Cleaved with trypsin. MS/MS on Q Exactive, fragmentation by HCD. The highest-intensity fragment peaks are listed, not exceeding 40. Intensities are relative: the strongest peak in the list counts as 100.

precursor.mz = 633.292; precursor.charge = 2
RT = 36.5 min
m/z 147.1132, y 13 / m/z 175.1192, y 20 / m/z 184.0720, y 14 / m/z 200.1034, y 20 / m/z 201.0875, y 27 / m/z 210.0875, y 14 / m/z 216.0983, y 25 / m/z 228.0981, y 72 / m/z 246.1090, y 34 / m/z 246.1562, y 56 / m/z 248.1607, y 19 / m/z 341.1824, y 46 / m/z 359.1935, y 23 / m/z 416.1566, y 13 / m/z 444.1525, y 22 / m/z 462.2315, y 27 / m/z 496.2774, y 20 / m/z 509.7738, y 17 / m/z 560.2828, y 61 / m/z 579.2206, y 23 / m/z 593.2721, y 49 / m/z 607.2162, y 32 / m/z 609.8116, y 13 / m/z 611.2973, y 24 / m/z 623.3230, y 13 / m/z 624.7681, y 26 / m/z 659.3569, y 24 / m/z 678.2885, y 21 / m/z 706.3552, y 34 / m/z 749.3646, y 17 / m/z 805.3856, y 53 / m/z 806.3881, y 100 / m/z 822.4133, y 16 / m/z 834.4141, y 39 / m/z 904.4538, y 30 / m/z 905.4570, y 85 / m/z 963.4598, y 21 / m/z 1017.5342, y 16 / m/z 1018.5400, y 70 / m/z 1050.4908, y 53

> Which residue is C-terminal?
R (arginine).

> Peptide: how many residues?
A total of 11 residues.

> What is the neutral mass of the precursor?
It comes to 1264.569 Da, via (m/z − 1.00728) × 2.

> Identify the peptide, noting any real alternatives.
TNSEQLMSEAR
P(correct): 99%
Other candidates: none in contention

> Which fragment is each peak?
246.1562 (y2), 1050.4908 (y9), 593.2721 (y5), 834.4141 (y7), 706.3552 (y6), 462.2315 (y4), 216.0983 (b2), 963.4598 (y8), 175.1192 (y1)

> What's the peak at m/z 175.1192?
m/z 175.1192 is y1: the last residue (R), charge 1+.

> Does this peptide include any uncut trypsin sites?
The peptide contains none.

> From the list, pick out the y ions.
y1, y2, y4, y5, y6, y7, y8 and y9.

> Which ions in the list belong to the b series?
b2.